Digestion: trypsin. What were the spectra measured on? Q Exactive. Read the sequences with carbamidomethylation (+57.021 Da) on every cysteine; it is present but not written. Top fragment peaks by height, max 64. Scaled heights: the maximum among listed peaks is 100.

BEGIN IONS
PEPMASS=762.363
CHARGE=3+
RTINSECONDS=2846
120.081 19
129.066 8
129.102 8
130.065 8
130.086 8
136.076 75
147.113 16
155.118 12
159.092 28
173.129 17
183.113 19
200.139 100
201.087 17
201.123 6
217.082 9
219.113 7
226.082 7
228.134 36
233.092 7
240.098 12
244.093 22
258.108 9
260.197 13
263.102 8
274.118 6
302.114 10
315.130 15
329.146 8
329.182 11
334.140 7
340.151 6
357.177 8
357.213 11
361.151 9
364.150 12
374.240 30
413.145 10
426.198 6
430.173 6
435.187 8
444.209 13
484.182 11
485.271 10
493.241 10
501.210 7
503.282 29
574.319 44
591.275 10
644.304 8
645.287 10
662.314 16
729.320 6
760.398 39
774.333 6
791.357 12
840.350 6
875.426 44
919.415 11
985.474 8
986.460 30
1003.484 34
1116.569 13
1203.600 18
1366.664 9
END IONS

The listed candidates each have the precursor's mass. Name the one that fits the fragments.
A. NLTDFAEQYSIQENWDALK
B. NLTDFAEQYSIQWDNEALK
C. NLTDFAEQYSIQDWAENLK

It is C, NLTDFAEQYSIQDWAENLK.

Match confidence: almost certain
Fragment assignments: 200.14 [a2], 136.08 [imm(Y)], 875.43 [y7], 574.32 [y5], 760.40 [y6], 228.13 [b2], 1003.48 [y8], 374.24 [y3], 986.46 [y8-NH3], 503.28 [y4], 159.09 [imm(W)], 244.09 [int QD], 183.11 [int SI-H2O], 120.08 [imm(F)], 1203.60 [y10], 201.09 [int AE], 173.13 [int SI-CO], 662.31 [b6], 147.11 [y1], 315.13 [int AEN], 260.20 [y2], 444.21 [b4], 1116.57 [y9], 364.15 [int TDF], 240.10 [int EQ-H2O], 791.36 [b7], 919.42 [b8], 329.18 [b3], 357.21 [y3-NH3], 493.24 [y8-H2O++], 591.28 [b5], 645.29 [b6-NH3], 485.27 [y4-H2O], 302.11 [int DW], 258.11 [int EQ], 1366.66 [y11], 217.08 [int TD], 435.19 [int TDFA], 329.15 [int AEQ], 357.18 [int IQD], 129.10 [y1-H2O], 263.10 [int DF], 985.47 [y8-H2O], 130.09 [y1-NH3], 644.30 [b6-H2O], 501.21 [int QDWA], 219.11 [int FA], 334.14 [int DFA], 774.33 [b7-NH3], 201.12 [int SI], 274.12 [int DW-CO], 426.20 [b4-H2O], 430.17 [int QDW]